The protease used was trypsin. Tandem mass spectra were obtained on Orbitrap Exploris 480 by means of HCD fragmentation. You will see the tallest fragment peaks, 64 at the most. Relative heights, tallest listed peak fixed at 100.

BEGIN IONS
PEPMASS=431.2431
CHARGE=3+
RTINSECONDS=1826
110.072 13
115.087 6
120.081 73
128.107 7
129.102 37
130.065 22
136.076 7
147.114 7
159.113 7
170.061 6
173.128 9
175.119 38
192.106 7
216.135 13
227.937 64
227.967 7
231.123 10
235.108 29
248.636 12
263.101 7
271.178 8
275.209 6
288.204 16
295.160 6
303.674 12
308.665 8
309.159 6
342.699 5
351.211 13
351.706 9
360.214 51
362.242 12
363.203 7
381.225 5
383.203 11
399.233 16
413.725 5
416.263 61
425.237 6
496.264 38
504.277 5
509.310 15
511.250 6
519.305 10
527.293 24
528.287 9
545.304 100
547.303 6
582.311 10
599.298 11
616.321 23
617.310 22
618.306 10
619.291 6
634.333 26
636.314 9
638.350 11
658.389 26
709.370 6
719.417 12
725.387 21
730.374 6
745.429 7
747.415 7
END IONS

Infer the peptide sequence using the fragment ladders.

The 3+ precursor ion, m/z 431.2431, has neutral mass 1290.707 Da.

Starting from water plus a proton (19.018), the y series reads from the C-terminus:
y1 175.119: +156.101 = R
y2 288.204: +113.085 = L/I
y3 416.263: +128.059 = Q
y4 545.304: +129.041 = E
y5 658.389: +113.085 = L/I
y6 745.429: +87.040 = S
The gap from the last y ion to the whole peptide (MH+) is 546.29, which corresponds to a gap (residues unknown)

The b series is read from the N-terminus and starts from a proton (1.007):
b? 547.303: +546.296 = a gap (residues unknown)
b? 634.333: +87.030 = S
b? 747.415: +113.082 = L/I

Reading, N- to C-terminus: {546.296}SLEQLR (unresolved stretches are given as masses). L stands for leucine or isoleucine, which have the same mass.

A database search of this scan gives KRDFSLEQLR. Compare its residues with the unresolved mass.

546.296 = KRDF (calculated 546.291)
Calculated mass 1290.704 Da; observed 1290.707 Da.

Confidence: almost certain
Annotation:
y1: 175.119
y2: 288.204
y3: 416.263
y4: 545.304
y5: 658.389
y6: 745.429
y9 2+: 582.311
b4: 547.303
b5: 634.333
b6: 747.415
y2-NH3: 271.178
y3-NH3: 399.233
y4-H2O: 527.293
b3-NH3: 383.203
b3-NH3 2+: 192.106
b5-H2O: 616.321
b5-NH3: 617.310
b5-H2O 2+: 308.665
b5-NH3 2+: 309.159
a4: 519.305
a6: 719.417
precursor-H2O 3+: 425.237
FS internal: 235.108
DF internal: 263.101
Imm-F: 120.081